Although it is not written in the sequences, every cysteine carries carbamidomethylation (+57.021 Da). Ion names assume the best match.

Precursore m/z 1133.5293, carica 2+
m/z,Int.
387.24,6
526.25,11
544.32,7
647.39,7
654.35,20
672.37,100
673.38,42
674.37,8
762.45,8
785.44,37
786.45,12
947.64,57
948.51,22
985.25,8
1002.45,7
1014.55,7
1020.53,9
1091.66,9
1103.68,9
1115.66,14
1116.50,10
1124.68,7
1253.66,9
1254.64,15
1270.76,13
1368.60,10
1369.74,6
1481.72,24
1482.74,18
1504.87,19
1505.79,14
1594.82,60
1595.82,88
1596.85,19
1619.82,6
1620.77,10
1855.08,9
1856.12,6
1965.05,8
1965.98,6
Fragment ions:
  672.37 y6
  785.44 y7 +L
  1270.76 y11
  1504.87 y13 +SF
  1619.82 y14 +D
  647.39 b5
  762.45 b6 +D
  1368.60 b11
  1481.72 b12 +I
  1594.82 b13 +L
  387.24 y3-H2O
  654.35 y6-H2O
  1965.05 y17-NH3
  1253.66 b10 or y11-NH3
  673.38 y6 iso1
  786.45 y7 iso1
  1369.74 b11 iso1
  1482.74 b12 iso1
  1505.79 y13 iso1
  1965.98 y17-NH3 iso1
Suggested sequence: FHQAYDSFQEDILPGLEEK
Confidence in the match: 90%
Alternative assignments: none
Mods: none
Formula: C103H148N24O34
Bond coverage: 6 of 18
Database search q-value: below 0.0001
Neutral mass: 2265.044 Da

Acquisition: The sample is from Cutibacterium granulosum DSM 20700. Cleaved with trypsin. Fragmentation: CID; instrument: Orbitrap Fusion Lumos. Fragment tolerance: 0.5 m/z.